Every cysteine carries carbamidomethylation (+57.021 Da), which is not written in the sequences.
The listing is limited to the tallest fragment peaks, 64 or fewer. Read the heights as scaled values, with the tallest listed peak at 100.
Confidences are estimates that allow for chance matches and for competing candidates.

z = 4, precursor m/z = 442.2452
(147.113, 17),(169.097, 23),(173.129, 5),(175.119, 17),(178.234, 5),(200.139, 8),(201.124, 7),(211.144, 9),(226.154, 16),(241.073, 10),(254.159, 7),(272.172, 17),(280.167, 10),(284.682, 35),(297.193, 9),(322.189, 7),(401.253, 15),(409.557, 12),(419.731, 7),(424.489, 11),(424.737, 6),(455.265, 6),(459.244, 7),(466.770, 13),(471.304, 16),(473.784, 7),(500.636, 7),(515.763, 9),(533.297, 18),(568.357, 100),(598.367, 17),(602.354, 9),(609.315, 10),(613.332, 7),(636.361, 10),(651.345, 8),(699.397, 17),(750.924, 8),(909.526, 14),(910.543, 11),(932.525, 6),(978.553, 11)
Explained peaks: y1 = 175.12; y2 = 272.17; y4 = 471.30; y5 = 568.36; y5(2+) = 284.68; y6 = 699.40; y8 = 909.53; y8(2+) = 455.27; y11(2+) = 651.35; y14(3+) = 533.30; b2 = 169.10; y2-H2O = 254.16; y9-H3PO4 = 978.55; y11-H3PO4(2+) = 602.35; int. AK = 200.14; int. PL = 211.14; int. KP = 226.15; int. PAK = 297.19
Leading candidate: APPAKPKS(ph)PLMPAKPR
Confidence: 99%
Other possibilities: none in contention
Mods: phosphorylation on S8; Mass error: +2.4 ppm; Bond coverage: 8 of 15; Taxon: Mus musculus; Measured neutral mass: 1764.952 Da; Residues whose order the peaks leave open: A1-P2, P3-K5, P6-S8, P9-L10, A13-K14

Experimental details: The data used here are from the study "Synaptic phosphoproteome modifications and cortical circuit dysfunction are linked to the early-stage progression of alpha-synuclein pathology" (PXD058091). This one is from Mus musculus. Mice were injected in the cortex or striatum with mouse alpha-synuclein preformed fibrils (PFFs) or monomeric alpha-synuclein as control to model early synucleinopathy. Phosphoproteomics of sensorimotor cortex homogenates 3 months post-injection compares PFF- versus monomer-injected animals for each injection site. Experimental condition: strain: C57; material: sensorimotor cortex homogenate; treatment: alpha-synuclein preformed fibrils; time: 3 months post-injection; extract: phosphopeptide enrichment (PolyMAC). Cleaved with trypsin. Precursors were fragmented using HCD; instrument: Orbitrap Fusion Lumos.